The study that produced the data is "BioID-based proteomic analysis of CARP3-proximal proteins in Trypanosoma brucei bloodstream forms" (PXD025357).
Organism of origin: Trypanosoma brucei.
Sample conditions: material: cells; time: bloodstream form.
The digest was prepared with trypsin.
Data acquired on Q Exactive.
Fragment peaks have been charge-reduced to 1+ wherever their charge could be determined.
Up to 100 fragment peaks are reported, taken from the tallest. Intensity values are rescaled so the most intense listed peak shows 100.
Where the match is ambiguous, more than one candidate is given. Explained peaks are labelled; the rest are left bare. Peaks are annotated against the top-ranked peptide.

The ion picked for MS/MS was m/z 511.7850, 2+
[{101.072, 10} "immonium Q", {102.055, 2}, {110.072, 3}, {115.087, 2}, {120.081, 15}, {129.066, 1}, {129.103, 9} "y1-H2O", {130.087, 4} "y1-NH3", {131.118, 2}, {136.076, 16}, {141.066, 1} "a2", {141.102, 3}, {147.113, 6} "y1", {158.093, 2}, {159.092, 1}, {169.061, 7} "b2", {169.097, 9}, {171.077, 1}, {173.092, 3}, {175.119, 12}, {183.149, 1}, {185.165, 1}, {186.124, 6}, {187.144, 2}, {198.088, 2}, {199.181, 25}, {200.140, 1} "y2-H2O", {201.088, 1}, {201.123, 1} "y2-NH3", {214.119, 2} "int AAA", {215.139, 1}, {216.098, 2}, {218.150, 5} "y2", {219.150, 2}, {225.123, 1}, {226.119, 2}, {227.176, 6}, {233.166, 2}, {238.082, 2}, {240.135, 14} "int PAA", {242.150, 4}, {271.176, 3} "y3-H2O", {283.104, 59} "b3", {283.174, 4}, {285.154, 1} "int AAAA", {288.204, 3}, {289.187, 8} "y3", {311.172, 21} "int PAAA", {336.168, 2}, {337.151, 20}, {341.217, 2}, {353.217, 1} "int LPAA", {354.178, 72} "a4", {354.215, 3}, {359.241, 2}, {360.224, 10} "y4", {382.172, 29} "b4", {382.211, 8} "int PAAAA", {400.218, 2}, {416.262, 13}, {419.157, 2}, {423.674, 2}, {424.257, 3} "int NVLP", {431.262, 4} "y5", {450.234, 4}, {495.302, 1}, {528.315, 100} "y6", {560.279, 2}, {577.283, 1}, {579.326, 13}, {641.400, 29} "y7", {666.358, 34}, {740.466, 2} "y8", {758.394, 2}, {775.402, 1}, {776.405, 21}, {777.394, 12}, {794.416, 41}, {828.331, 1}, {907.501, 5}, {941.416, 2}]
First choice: (pyro)-QGNVLPAAAAK
Reliability: 99%
Matched intensity: 56% | Backbone bonds with an ion: 9 of 10 | Source protein: Palmitoyltransferase (Tb11.02.4090, Q385E7) | Location: 563-573 | Neutral mass: 1021.555 Da | Residues whose order the peaks leave open: Q1-G2